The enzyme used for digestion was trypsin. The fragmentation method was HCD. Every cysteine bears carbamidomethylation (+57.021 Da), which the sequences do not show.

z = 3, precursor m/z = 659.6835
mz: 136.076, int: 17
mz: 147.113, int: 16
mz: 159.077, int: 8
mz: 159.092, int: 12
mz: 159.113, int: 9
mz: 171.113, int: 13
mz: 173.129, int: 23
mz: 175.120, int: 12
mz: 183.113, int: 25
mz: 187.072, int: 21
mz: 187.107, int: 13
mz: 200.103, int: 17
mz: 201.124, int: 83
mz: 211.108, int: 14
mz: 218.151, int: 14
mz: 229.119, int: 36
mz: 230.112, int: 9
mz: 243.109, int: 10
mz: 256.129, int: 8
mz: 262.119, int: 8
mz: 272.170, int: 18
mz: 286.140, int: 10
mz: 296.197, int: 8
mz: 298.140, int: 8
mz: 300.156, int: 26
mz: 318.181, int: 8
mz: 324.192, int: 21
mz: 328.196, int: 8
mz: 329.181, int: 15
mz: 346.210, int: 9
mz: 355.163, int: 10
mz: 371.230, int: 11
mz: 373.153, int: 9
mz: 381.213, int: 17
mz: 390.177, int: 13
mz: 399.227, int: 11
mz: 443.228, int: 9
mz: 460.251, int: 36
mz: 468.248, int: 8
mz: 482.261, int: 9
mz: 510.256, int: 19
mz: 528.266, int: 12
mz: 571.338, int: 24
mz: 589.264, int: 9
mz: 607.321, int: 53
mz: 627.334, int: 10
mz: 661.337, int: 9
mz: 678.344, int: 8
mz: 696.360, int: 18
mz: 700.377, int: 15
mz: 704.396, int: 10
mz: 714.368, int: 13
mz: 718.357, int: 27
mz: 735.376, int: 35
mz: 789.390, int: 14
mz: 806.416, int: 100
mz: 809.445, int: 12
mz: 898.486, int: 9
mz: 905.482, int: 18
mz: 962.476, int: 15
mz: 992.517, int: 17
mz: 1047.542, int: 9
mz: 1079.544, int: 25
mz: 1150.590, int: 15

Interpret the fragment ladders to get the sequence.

Precursor at m/z 659.6835 and 3+, hence neutral mass 1976.029 Da.

From the C-terminus, the y series, with water plus one proton (19.018) as its origin:
y1 147.113: +128.095 = K
y2 218.151: +71.038 = A
y3 346.210: +128.059 = Q
y4 460.251: +114.041 = N
y5 607.321: +147.070 = F
y6 735.376: +128.055 = Q
y7 806.416: +71.040 = A
y8 905.482: +99.066 = V
y9 992.517: +87.035 = S
y10 1079.544: +87.027 = S
y11 1150.590: +71.046 = A
Last y ion to whole peptide (MH+): 826.45 = residues not identified by this step

b ladder, starting at 1.007 for a proton, read from the N-terminus:
b2 229.119: +228.112 = a mass that would fit D + L/I, or E + V, or M + P
b4 399.227: +170.108 = a mass that would fit A + V, or G + L/I
b5 528.266: +129.039 = E
b6 627.334: +99.068 = V
b7 714.368: +87.034 = S
b9 898.486: +184.118 = a mass that would fit A + L/I

The complement of y 1150.590 lies 113.09 from b 714.368: L/I

From these steps alone: (228.112 Da)(170.108 Da)EVSLASSVAQFNQAK. Any L could be I.

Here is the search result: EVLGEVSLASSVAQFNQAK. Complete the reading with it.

EV accounts for the 228.112 gap (calc. 228.111).
LG accounts for the 170.108 gap (calc. 170.106).
Total: 1976.021 Da calculated, 1976.029 Da from the precursor.

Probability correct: 0.99
Peak labels: {"y1": 147.113, "internal AS": 159.077, "internal VS-CO": 159.113, "internal LG": 171.113, "internal GE": 187.072, "internal VS": 187.107, "internal AQ": 200.103, "a2": 201.124, "b2-H2O": 211.108, "y2": 218.151, "b2": 229.119, "internal NQ": 243.109, "internal FN": 262.119, "internal GEV": 286.140, "internal LGE": 300.156, "b3-H2O": 324.192, "y3-H2O": 328.196, "y3-NH3": 329.181, "y3": 346.210, "a4": 371.230, "b4-H2O": 381.213, "internal QFN": 390.177, "b4": 399.227, "y4-NH3": 443.228, "y4": 460.251, "b5-H2O": 510.256, "b5": 528.266, "y5": 607.321, "b6": 627.334, "b7-H2O": 696.360, "b7": 714.368, "y6-NH3": 718.357, "y6": 735.376, "y7-NH3": 789.390, "y7": 806.416, "b8-H2O": 809.445, "b9": 898.486, "y8": 905.482, "y9": 992.517, "y10": 1079.544, "y11": 1150.590}